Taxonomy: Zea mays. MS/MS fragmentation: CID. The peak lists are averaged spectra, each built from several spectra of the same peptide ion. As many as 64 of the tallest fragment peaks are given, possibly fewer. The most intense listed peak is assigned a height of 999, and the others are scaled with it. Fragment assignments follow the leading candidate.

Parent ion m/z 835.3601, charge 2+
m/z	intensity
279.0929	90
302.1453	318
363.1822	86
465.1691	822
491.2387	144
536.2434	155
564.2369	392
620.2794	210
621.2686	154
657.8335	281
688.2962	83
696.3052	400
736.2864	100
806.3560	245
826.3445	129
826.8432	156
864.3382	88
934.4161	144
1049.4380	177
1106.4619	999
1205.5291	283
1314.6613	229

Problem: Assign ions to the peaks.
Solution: [(363.1822, "y3+"), (491.2387, "y4+"), (620.2794, "y5+"), (806.3560, "y6+"), (934.4161, "y7+"), (1049.4380, "y8+"), (1106.4619, "y9+"), (1205.5291, "y10+"), (696.3052, "y11++"), (279.0929, "b2+"), (465.1691, "b3+"), (564.2369, "b4+"), (736.2864, "b6+"), (864.3382, "b7+"), (536.2434, "a4+"), (826.3445, "precursor-H2O++"), (826.8432, "precursor-NH3++")]

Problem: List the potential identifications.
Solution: YDWVGDQWEQESK - 99%

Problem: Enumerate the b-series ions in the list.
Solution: b2, b3, b4, b6 and b7.

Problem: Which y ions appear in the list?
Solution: y3, y4, y5, y6, y7, y8, y9, y10 and y11.